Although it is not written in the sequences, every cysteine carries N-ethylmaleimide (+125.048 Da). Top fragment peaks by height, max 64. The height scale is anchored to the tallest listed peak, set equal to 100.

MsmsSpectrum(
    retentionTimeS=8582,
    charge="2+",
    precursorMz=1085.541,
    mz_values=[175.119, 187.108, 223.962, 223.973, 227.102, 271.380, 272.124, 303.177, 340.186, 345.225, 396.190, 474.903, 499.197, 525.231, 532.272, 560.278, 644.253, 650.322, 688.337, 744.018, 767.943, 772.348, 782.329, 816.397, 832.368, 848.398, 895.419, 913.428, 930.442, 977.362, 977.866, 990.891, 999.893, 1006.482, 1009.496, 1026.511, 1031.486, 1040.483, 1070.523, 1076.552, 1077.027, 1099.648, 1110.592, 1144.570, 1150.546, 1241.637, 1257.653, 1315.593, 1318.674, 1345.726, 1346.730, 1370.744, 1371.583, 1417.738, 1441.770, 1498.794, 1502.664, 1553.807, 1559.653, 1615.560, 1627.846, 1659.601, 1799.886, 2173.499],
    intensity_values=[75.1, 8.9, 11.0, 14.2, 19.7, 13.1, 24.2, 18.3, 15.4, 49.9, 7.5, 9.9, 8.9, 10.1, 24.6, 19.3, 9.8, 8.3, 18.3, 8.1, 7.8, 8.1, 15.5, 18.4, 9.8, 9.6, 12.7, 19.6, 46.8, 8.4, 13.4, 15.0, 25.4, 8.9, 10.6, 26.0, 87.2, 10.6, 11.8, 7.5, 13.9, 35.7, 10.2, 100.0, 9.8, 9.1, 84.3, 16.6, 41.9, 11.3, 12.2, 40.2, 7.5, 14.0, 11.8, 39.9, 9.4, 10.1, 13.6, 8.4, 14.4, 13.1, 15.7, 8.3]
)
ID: GVDVGDEGALLLTNQQQEQR [0.99]
PTMs: none
Elemental formula: C89H148N28O35
Theoretical neutral mass: 2169.0662 Da
Explained intensity: 55%
Bond coverage: 15 of 19
Precursor neutral mass: 2169.067 Da
Order not fixed by the main ion series: G1-D3, G5-D6, Q17-E18
Peaks accounted for: y1 175.119, b3 272.124, y2 303.177, b6-H2O 525.231, y4 560.278, y5 688.337, b9-H2O 782.329, y6 816.397, b10-H2O 895.419, b10 913.428, y7 930.442, b11 1026.511, y8 1031.486, prec-NH3(2+) 1077.027, y9 1144.570, y10 1257.653, y11 1370.744, y12 1441.770, y13 1498.794, y14 1627.846, y16 1799.886

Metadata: The sample originates from Drosophila melanogaster. Sample conditions: strain: S2R+; material: cells; genotype: control knockdown (lacZ dsRNA). Digestion enzyme: trypsin. The instrument in this experiment was Q Exactive Plus; ions were fragmented by HCD.